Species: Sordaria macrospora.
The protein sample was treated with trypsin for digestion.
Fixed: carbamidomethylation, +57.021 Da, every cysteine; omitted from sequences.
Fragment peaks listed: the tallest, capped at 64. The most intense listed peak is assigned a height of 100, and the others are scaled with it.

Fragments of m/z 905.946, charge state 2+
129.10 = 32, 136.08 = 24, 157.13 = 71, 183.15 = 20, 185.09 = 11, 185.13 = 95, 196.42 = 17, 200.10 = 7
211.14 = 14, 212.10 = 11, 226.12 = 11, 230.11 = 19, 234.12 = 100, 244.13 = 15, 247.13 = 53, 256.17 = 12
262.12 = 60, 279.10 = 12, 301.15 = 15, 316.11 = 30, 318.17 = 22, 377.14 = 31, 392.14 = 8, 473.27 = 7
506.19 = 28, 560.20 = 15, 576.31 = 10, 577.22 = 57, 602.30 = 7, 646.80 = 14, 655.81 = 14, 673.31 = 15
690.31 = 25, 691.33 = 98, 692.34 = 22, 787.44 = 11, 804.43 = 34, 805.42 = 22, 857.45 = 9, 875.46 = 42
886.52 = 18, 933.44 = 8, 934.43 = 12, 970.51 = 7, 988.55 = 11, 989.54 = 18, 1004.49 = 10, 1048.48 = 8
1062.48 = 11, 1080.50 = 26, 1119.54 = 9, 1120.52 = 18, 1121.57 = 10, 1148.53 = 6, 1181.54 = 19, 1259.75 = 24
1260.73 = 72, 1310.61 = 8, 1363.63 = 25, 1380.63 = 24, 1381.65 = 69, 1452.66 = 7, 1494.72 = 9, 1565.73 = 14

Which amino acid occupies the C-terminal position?
Aspartate, i.e. D.

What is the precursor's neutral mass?
With 1.00728 as the proton mass, (m/z − 1.00728) × 2 = 1809.877 Da.

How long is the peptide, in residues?
Length: 16 residues.

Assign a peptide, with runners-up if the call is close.
1. NFDEAIDKFTQAIALD: 0.99

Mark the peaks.
* 234.12 = a2+
* 262.12 = b2+
* 577.22 = b5+
* 247.13 = y2+
* 377.14 = b3+
* 316.11 = int(DEA)
* 506.19 = b4+
* 1080.50 = b9+
* 690.31 = b6+
* 1363.63 = b12-NH3+
* 1380.63 = b12+
* 318.17 = y3+
* 1181.54 = b10+
* 989.54 = y9-NH3+
* 560.20 = b5-NH3+
* 301.15 = int(TQA)
* 646.80 = b11-NH3++
* 256.17 = int(AIA)
* 1062.48 = b9-H2O+
* 988.55 = y9-H2O+
* 1121.57 = y10+
* 392.14 = int(FDE)
* 933.44 = b8+

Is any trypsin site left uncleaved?
It contains 1, located after K8.

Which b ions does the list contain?
b2, b3, b4, b5, b6, b8, b9, b10 and b12.

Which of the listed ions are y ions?
y2, y3 and y10.

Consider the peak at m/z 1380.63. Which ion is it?
That's b12+ at m/z 1380.63, in other words the first 12 residues (NFDEAIDKFTQA), charge 1+.